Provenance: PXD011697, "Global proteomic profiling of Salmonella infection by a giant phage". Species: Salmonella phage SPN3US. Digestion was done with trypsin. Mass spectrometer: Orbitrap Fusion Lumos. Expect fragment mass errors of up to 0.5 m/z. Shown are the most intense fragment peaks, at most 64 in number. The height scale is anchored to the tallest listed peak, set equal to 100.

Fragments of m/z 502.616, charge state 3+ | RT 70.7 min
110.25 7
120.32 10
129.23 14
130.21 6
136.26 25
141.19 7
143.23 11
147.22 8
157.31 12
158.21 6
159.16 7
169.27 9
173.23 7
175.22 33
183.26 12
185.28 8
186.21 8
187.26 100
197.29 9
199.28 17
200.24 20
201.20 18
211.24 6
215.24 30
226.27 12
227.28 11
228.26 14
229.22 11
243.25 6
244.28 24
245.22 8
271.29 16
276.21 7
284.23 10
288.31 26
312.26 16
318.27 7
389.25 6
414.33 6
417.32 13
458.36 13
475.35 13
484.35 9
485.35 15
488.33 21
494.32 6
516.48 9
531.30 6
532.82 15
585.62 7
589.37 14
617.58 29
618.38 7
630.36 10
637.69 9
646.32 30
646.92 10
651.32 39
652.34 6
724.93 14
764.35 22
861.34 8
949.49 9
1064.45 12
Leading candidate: TLNLDK[Carbamidomethyl]LYAEIR
Estimated probability: 0.90
Modifications: carbamidomethylation on K6 | Calculated mass: 1504.8249 Da | Explained intensity: 46% | Backbone bonds with an ion: 9 of 11 | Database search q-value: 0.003 | Protein: Uncharacterized protein (SPN3US_0201, G5DEU4) | Protein positions: 344-355 | Measured neutral mass: 1504.826 Da | Order not shown by the fragments: T1-L2, K6-L7
Peak labels: [(136.26, "immonium Y"), (175.22, "y1"), (187.26, "a2"), (197.29, "b2-H2O"), (215.24, "b2"), (271.29, "y2-NH3"), (288.31, "y2"), (312.26, "b3-NH3"), (414.33, "a4"), (417.32, "y3"), (475.35, "y7++"), (488.33, "y4"), (532.82, "y8++"), (589.37, "y9++"), (646.32, "y10++"), (651.32, "y5"), (652.34, "y5 isotope"), (949.49, "y7")]